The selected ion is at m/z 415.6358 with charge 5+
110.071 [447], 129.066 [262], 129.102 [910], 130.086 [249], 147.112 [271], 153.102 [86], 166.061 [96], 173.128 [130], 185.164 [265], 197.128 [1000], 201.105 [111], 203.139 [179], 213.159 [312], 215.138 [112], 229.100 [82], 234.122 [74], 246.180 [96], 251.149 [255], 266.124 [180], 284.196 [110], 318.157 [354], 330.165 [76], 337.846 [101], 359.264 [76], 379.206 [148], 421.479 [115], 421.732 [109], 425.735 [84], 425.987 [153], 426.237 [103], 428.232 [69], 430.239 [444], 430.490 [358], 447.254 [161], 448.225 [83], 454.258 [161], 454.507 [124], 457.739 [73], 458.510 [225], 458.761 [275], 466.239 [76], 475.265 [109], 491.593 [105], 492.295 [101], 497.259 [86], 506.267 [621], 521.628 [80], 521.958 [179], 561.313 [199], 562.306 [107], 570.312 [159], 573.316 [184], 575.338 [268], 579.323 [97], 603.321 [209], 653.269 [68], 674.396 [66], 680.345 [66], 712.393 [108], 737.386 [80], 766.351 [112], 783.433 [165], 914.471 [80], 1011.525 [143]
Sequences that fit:
- EIIHQLSIKPMAHSELVK selected as M+1	90%
Explained intensity: 46%
Bond coverage: 11 of 17
Observed mass: 2073.143 Da (M+1 peak)
Residues whose order the peaks leave open: E1-I3, H4-L6, S7-I8, S14-E15
Interpreted peaks: 110.071 [Imm-H], 129.102 [y1-H2O], 130.086 [y1-NH3], 147.112 [y1], 215.138 [a2], 246.180 [y2], 330.165 [int(SEL)], 337.846 [y9^3+], 359.264 [y3], 379.206 [int(IHQ)], 428.232 [int(KPMA)], 447.254 [y12^3+], 457.739 [y8^2+], 458.761 [b8-H2O^2+], 466.239 [int(HQLS)], 475.265 [b4-H2O], 497.259 [y9-H2O^2+], 506.267 [y9^2+], 561.313 [y10-H2O^2+], 570.312 [y10^2+], 573.316 [y15^3+], 575.338 [y5], 603.321 [b5-H2O], 653.269 [int(PMAHSE)], 712.393 [y6], 783.433 [y7], 914.471 [y8], 1011.525 [y9]

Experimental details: This sample is of Homo sapiens origin. Proteins were cut into peptides with trypsin. Which fragmentation method? HCD.